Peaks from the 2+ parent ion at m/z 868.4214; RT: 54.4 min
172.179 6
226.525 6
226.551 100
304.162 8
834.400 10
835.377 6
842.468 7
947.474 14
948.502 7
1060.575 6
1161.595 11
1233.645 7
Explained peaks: y2 (304.162); y7 (834.400); y8 (947.474); y9 (1060.575); y10 (1161.595)
Best candidate: TDSEAATLITTNVDER (prob. 90%)
PTMs: none | Chemical formula: C70H118N20O31 | Error: +0.6 ppm | Intensity explained: 26% | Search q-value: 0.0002

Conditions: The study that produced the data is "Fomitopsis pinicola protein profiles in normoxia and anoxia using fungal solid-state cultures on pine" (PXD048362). The sample analysed here came from Fomitopsis pinicola. enzyme=trypsin. Acquisition instrument: Orbitrap Exploris 480.